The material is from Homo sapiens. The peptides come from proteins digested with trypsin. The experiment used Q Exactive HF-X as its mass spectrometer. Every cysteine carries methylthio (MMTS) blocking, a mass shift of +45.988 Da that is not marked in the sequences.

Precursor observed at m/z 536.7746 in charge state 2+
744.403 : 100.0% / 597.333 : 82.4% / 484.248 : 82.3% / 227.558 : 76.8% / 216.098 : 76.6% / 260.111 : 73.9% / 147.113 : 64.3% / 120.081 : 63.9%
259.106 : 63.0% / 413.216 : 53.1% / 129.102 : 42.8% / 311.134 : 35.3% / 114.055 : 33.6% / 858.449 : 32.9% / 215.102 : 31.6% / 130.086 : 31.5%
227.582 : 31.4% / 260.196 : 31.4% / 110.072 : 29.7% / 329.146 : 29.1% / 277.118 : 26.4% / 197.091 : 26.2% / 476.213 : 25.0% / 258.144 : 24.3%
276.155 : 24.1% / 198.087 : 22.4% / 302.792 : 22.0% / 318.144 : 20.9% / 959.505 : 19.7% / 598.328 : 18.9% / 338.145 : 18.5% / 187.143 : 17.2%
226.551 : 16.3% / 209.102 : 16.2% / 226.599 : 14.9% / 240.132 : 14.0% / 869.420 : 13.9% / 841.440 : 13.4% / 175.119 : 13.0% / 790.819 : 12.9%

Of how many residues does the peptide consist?
The peptide is 9 residues long.

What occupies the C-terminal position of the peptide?
K, lysine.

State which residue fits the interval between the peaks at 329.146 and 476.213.
Observed 147.067, residue mass 147.068, matched to phenylalanine (F).

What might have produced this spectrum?
(+42.01)-ATNFLAHEK, probability 0.99

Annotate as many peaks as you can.
147.113 -> y1, 276.155 -> y2, 413.216 -> y3, 484.248 -> y4, 597.333 -> y5, 744.403 -> y6, 858.449 -> y7, 959.505 -> y8, 114.055 -> b1, 215.102 -> b2, 329.146 -> b3, 476.213 -> b4, 129.102 -> y1-H2O, 130.086 -> y1-NH3, 258.144 -> y2-H2O, 197.091 -> b2-H2O, 311.134 -> b3-H2O, 198.087 -> internal TN-H2O, 209.102 -> internal AH, 216.098 -> internal TN, 338.145 -> internal AHE, 110.072 -> imm. H, 120.081 -> imm. F

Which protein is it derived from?
Elongation factor 1-delta (EEF1D, P29692), residues 2 to 10.

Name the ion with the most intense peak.
The annotation at m/z 744.403 is y6, which stands for the last 6 residues (FLAHEK), charge 1+.

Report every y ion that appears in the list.
y1, y2, y3, y4, y5, y6, y7 and y8.

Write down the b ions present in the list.
b1, b2, b3 and b4.